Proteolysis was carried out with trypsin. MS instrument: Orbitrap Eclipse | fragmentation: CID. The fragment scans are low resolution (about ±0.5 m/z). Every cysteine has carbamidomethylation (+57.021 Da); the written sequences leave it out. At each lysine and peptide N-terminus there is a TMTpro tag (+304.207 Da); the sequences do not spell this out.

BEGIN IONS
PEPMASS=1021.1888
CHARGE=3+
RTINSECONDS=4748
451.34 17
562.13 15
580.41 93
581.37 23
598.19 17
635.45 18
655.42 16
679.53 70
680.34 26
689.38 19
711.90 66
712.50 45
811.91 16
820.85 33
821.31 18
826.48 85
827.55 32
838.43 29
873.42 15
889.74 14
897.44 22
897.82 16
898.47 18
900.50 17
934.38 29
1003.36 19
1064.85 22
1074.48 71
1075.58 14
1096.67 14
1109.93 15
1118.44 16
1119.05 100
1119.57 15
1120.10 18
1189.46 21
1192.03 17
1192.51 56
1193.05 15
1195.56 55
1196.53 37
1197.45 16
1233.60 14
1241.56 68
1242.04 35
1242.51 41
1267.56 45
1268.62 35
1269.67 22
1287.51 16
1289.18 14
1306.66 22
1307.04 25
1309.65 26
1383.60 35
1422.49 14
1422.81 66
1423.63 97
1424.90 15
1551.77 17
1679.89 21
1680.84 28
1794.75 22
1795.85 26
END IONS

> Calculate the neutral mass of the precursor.
3060.545 Da, obtained as 3 × (m/z − 1.00728).

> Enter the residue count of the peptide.
Residues: 22.

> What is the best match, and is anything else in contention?
EGIAYEEVNIEQDPDSAAFVEK
Match probability: 0.99
Next best: none in contention

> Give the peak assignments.
580.41 y2+ | 826.48 y4+ | 679.53 y3+ | 1241.56 b20++ | 711.90 b10++ | 1422.81 b10+ | 1192.51 b19++ | 1195.56 b8+ | 1267.56 y9+ | 1196.53 b8+ iso1 | 1268.62 y9+ iso1 | 820.85 y12++ | 827.55 y4+ iso1 | 838.43 b5+ | 934.38 y14++ | 1795.85 b13+ iso1 | 1309.65 b9+ | 680.34 y3+ iso1 | 581.37 y2+ iso1 | 897.44 y5+ | 1794.75 b13+ | 1679.89 b12+ | 1551.77 b11+ | 451.34 y1+ | 897.82 b13++ | 655.42 b9++ | 1118.44 b18++ | 1096.67 b7+

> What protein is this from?
Putative GLUTAREDOXIN PROTEIN (KY5_5307c, A0A291QFV6), residues 26 to 47.

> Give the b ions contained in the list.
b5, b7, b8, b9, b10, b11, b12, b13, b18, b19 and b20.

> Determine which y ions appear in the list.
y1, y2, y3, y4, y5, y9, y12 and y14.